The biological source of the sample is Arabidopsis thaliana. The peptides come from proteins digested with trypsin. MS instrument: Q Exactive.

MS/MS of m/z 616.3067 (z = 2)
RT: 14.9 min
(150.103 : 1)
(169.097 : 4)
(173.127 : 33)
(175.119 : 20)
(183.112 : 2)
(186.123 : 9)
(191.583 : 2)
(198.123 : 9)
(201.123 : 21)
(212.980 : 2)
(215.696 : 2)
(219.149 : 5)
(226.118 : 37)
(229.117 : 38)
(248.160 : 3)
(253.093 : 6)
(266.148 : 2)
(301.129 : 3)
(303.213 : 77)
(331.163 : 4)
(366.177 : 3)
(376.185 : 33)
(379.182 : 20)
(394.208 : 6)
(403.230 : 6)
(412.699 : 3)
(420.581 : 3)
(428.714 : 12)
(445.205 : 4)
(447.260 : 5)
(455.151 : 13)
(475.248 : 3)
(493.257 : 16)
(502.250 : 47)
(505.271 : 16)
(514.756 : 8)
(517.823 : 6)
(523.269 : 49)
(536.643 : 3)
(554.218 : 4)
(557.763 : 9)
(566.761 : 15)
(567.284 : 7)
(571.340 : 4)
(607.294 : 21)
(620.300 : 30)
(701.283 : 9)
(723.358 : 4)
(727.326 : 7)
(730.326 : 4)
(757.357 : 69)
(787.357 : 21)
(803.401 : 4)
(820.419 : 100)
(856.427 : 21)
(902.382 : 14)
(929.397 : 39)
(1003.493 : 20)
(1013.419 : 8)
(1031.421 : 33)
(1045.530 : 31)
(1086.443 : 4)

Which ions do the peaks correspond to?
y1 175.119, a2 201.123, b2 229.117, internal HD 253.093, y2 303.213, b3 376.185, y6^2+ 379.182, y7^2+ 428.714, internal HDSD 455.151, y8^2+ 502.250, y4 505.271, y9-H2O^2+ 557.763, p-H2O^2+ 607.294, y5 620.300, y6 757.357, y7 856.427, b8 929.397, y8 1003.493

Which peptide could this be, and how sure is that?
VEFVHDSDKR [0.99]
Probably mixed in: TVEDGPDDVER (2+, m/z 616.28): y3 403.230, y7 787.357, y8 902.382, y9 1031.421